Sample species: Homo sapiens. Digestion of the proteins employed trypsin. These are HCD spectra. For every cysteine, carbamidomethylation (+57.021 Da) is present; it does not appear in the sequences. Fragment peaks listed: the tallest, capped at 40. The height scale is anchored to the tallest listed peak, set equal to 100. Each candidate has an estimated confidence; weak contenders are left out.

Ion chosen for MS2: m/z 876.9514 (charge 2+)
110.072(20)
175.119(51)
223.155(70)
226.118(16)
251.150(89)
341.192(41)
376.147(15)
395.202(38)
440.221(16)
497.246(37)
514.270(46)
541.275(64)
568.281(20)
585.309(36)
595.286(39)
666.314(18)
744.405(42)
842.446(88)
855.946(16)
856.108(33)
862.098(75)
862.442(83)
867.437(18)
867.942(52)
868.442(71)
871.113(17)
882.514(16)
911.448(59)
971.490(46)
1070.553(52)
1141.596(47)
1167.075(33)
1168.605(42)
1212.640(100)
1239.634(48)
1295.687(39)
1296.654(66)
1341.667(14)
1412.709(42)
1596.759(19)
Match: (+42.01)-AARAEAAVESAVAGPQGR
Posterior probability: 99%
Calculated monoisotopic mass: 1751.8915 Da
Species: Homo sapiens
Observed mass: 1751.888 Da
Interpreted peaks:
175.119 → y1
226.118 → internal-PQ
341.192 → b3
395.202 → b4-NH3
440.221 → y4-NH3
497.246 → y5-NH3
514.270 → y5
541.275 → b5
568.281 → y6-NH3
585.309 → y6
595.286 → b6-NH3
666.314 → b7-NH3
842.446 → y9
867.942 → precursor-H2O++
868.442 → precursor-NH3++
911.448 → b9
971.490 → y10
1070.553 → y11
1141.596 → y12
1168.605 → b12
1212.640 → y13
1239.634 → b13
1296.654 → b14
1341.667 → y14
1412.709 → y15